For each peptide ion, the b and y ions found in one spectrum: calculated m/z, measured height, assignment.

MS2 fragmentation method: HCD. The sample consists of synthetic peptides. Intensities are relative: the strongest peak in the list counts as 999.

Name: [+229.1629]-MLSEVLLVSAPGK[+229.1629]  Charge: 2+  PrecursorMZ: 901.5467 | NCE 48
361.21 → 749 b_1;
376.28 → 230 y_1;
433.30 → 100 y_2;
474.29 → 360 b_2;
530.35 → 579 y_3;
561.33 → 360 b_3;
601.39 → 90 y_4;
688.42 → 100 y_5;
690.37 → 999 b_4;
787.49 → 30 y_6;
789.44 → 480 b_5;
900.57 → 20 y_7;
902.52 → 280 b_6;
1015.61 → 60 b_7

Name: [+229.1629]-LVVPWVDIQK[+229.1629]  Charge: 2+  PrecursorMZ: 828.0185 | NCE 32
343.25 → 320 b_1;
376.28 → 130 y_1;
442.32 → 639 b_2;
504.33 → 130 y_2;
541.39 → 999 b_3;
557.83 → 40 y_7^2+;
607.36 → 20 y_8^2+;
617.42 → 270 y_3;
638.44 → 10 b_4;
732.45 → 130 y_4;
824.52 → 40 b_5;
831.51 → 80 y_5;
923.59 → 50 b_6;
1017.59 → 50 y_6;
1038.62 → 120 b_7;
1114.65 → 899 y_7;
1151.70 → 30 b_8;
1213.71 → 150 y_8;
1279.76 → 20 b_9;
1312.78 → 110 y_9

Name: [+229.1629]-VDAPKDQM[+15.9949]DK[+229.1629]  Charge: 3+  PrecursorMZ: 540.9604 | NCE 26
329.24 → 40 b_1;
370.73 → 60 b_5^2+;
376.28 → 709 y_1;
383.70 → 200 y_4^2+;
428.24 → 509 b_6^2+;
441.22 → 190 y_5^2+;
444.27 → 699 b_2;
491.30 → 709 y_2;
505.26 → 80 y_6^2+;
515.30 → 999 b_3;
553.79 → 220 y_7^2+;
565.79 → 170 b_8^2+;
589.31 → 569 y_8^2+;
623.30 → 210 b_9^2+;
638.34 → 420 y_3;
646.82 → 110 y_9^2+;
740.45 → 280 b_5;
766.40 → 120 y_4;
855.48 → 220 b_6;
881.42 → 140 y_5

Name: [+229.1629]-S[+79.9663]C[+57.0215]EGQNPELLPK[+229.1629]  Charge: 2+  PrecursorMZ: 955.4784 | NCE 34
376.28 → 120 y_1;
397.17 → 40 b_1;
473.33 → 999 y_2;
586.41 → 140 y_3;
686.24 → 40 b_3;
699.50 → 60 y_4;
743.26 → 20 b_4;
871.32 → 30 b_5;
925.59 → 120 y_6;
985.36 → 80 b_6;
1039.63 → 20 y_7;
1211.46 → 20 b_8;
1224.71 → 10 y_9;
1324.54 → 20 b_9;
1437.63 → 20 b_10

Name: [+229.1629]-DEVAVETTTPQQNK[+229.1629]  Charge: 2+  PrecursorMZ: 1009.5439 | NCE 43
345.20 → 350 b_1;
376.28 → 190 y_1;
474.24 → 999 b_2;
490.32 → 190 y_2;
573.31 → 529 b_3;
618.38 → 140 y_3;
644.35 → 679 b_4;
743.41 → 270 b_5;
746.44 → 40 y_4;
843.49 → 310 y_5;
872.46 → 190 b_6;
944.54 → 30 y_6;
973.50 → 50 b_7;
1045.58 → 10 y_7;
1074.55 → 20 b_8;
1275.67 → 10 y_9

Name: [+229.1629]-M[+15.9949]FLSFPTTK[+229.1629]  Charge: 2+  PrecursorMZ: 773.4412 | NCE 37
338.22 → 20 y_4^2+;
376.28 → 280 y_1;
377.21 → 140 b_1;
477.32 → 230 y_2;
524.27 → 90 b_2;
578.37 → 70 y_3;
637.36 → 70 b_3;
675.42 → 999 y_4;
724.39 → 70 b_4;
822.49 → 270 y_5;
871.46 → 30 b_5;
909.52 → 260 y_6;
1022.61 → 120 y_7;
1169.68 → 110 y_8

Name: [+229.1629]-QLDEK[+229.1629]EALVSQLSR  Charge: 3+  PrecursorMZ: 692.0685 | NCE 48
175.12 → 999 y_1;
262.15 → 170 y_2;
358.23 → 829 b_1;
375.24 → 90 y_3;
471.31 → 230 b_2;
503.29 → 60 y_4;
536.82 → 210 b_5^2+;
586.34 → 699 b_3;
590.33 → 160 y_5;
601.35 → 619 b_6^2+;
636.86 → 549 b_7^2+;
689.39 → 130 y_6;
693.41 → 200 b_8^2+;
715.38 → 250 b_4;
742.94 → 70 b_9^2+;
802.48 → 70 y_7;
873.52 → 180 y_8;
1002.56 → 90 y_9

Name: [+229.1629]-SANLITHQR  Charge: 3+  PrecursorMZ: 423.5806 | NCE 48
175.12 → 270 y_1;
220.62 → 70 y_3^2+;
303.18 → 160 y_2;
317.20 → 420 b_1;
388.24 → 619 b_2;
440.24 → 110 y_3;
502.28 → 999 b_3;
541.28 → 180 y_4;
615.37 → 70 b_4;
654.37 → 30 y_5

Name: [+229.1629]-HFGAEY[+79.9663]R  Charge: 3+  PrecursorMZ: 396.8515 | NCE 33
175.12 → 150 y_1;
184.12 → 160 b_1^2+;
257.65 → 90 b_2^2+;
286.16 → 240 b_3^2+;
309.62 → 20 y_4^2+;
321.68 → 20 b_4^2+;
367.23 → 999 b_1;
418.15 → 290 y_2;
514.30 → 30 b_2;
547.19 → 220 y_3;
571.32 → 60 b_3;
618.23 → 240 y_4;
642.36 → 10 b_4;
675.25 → 490 y_5;
822.32 → 60 y_6

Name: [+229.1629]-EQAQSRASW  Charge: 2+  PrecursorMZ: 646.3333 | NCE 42
205.10 → 460 y_1;
292.13 → 380 y_2;
359.21 → 679 b_1;
363.17 → 30 y_3;
403.20 → 40 y_7^2+;
465.25 → 519 b_6^2+;
487.27 → 999 b_2;
500.77 → 80 b_7^2+;
519.27 → 70 y_4;
544.29 → 260 b_8^2+;
558.31 → 959 b_3;
606.30 → 150 y_5;
686.37 → 819 b_4;
734.36 → 120 y_6;
773.40 → 350 b_5;
805.40 → 250 y_7;
933.45 → 480 y_8

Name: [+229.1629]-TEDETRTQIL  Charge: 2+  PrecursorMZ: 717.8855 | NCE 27
132.10 → 20 y_1;
245.19 → 80 y_2;
331.22 → 200 b_1;
460.26 → 260 b_2;
481.24 → 280 b_6^2+;
531.77 → 130 b_7^2+;
575.29 → 989 b_3;
595.80 → 370 b_8^2+;
652.34 → 999 b_9^2+;
704.33 → 769 b_4;
731.44 → 779 y_6;
805.38 → 60 b_5;
860.48 → 649 y_7;
975.51 → 100 y_8;
1104.55 → 80 y_9

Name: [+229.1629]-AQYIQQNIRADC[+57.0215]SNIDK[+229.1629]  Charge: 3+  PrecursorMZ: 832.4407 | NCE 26
301.21 → 340 b_1;
376.28 → 999 y_1;
429.27 → 370 b_2;
491.30 → 270 y_2;
592.33 → 420 b_3;
604.39 → 110 y_3;
654.33 → 40 y_9^2+;
672.88 → 130 b_9^2+;
705.41 → 380 b_4;
708.40 → 30 b_10^2+;
710.87 → 50 y_10^2+;
718.43 → 90 y_4;
765.91 → 589 b_11^2+;
767.90 → 40 y_11^2+;
805.46 → 160 y_5;
831.93 → 80 y_12^2+;
845.93 → 40 b_12^2+;
889.45 → 30 b_13^2+;
895.95 → 100 y_13^2+;
946.47 → 140 b_14^2+;
952.50 → 120 y_14^2+;
961.53 → 110 b_6;
965.49 → 380 y_6;
1003.01 → 40 b_15^2+;
1034.03 → 160 y_15^2+;
1060.52 → 559 b_16^2+;
1075.57 → 140 b_7;
1080.52 → 130 y_7;
1098.06 → 180 y_16^2+;
1151.56 → 160 y_8;
1188.66 → 80 b_8;
1420.74 → 10 y_10;
1530.82 → 40 b_11;
1534.78 → 10 y_11;
1891.93 → 30 b_14